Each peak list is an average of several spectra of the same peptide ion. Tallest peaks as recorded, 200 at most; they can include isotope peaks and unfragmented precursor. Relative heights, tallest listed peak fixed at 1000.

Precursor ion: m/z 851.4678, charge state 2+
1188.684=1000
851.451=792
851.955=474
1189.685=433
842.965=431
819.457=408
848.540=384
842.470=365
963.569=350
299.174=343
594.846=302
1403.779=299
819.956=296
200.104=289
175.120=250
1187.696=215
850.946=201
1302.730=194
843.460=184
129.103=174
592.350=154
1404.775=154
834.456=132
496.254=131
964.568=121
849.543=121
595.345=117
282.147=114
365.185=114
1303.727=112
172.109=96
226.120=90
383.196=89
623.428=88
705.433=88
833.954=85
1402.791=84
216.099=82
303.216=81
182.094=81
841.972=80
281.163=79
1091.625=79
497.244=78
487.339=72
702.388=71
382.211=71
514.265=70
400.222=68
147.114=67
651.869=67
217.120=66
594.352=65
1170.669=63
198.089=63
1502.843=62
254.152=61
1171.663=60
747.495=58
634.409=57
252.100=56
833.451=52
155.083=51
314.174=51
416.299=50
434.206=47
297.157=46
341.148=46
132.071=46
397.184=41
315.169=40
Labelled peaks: y(1) = 175.120; y(2) = 303.216; y(3) = 416.299; y(4) = 487.339; y(5) = 634.409; y(6) = 747.495; y(7) = 848.540; y(8) = 963.569; y(9) = 1091.625; y(10) = 1188.684; y(10)(2+) = 594.846; y(11) = 1302.730; y(11)(2+) = 651.869; y(12) = 1403.779; y(12)(2+) = 702.388; y(13) = 1502.843; b(2) = 200.104; b(3) = 299.174; b(4) = 400.222; b(5) = 514.265; y(10)-H2O = 1170.669; b(2)-H2O = 182.094; b(3)-H2O = 281.163; b(3)-NH3 = 282.147; b(4)-H2O = 382.211; b(4)-NH3 = 383.196; b(5)-H2O = 496.254; b(5)-NH3 = 497.244; a(2) = 172.109; prec-H2O(2+) = 842.470; prec-NH3(2+) = 842.965; int. TN-H2O = 198.089; int. TN = 216.099; int. PQ = 226.120; int. VTN-H2O = 297.157; int. VTN = 315.169; int. PQN[Deamidated] = 341.148; y(10)(2+) 13C = 595.345; prec-NH3(2+) 13C = 843.460; y(7) 13C = 849.543; y(8) 13C = 964.568; y(10)-H2O 13C = 1171.663; y(10) 13C = 1189.685; y(11) 13C = 1303.727; y(12) 13C = 1404.775
Top candidate: QAVTNPQN[Deamidated]TLFAIKR
How sure: 0.99
Elemental formula: C75H124N22O23
Monoisotopic mass: 1700.9210 Da
Backbone bonds with an ion: 13 of 14

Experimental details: In terms of species, the sample is from Escherichia coli. Spectra were acquired by HCD fragmentation.